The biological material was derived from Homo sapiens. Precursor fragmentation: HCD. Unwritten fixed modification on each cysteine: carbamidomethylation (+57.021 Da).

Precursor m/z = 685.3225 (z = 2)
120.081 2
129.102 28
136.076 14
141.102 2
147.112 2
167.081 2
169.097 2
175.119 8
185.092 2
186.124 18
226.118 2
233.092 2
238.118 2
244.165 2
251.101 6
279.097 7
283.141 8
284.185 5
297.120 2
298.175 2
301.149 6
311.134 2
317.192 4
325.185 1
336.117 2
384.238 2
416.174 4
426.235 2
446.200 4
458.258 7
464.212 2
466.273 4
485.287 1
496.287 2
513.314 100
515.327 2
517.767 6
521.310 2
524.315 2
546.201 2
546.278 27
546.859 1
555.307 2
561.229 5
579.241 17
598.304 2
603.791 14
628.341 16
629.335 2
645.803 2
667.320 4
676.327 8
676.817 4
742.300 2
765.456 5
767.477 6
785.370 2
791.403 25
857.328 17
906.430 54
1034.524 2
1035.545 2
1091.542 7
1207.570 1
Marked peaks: y1+ at 175.12; y3+ at 317.19; y5+ at 513.31; y6+ at 628.34; y7+ at 791.40; y8+ at 906.43; y9+ at 1034.52; y9++ at 517.77; y10+ at 1091.54; y10++ at 546.28; y11++ at 603.79; b2+ at 279.10; b3+ at 336.12; b4+ at 464.21; b5+ at 579.24; b6+ at 742.30; b7+ at 857.33; y5-NH3+ at 496.29; b4-H2O+ at 446.20; b5-H2O+ at 561.23; a2+ at 251.10; internal-GK at 186.12; internal-DGK at 301.15; internal-DGKD at 416.17; immonium Y at 136.08
Peptide call: YDGKDYDPVAAR
Conf.: almost certain, 99%
Modified residues: none; Elemental formula: C60H88N16O21; Monoisotopic mass: 1368.6310 Da; Precursor mass error: -0.4 ppm; Protein: Microtubule-associated protein RP/EB family member 1 (MAPRE1, Q15691); Protein positions: 119-130; Precursor neutral mass: 1368.630 Da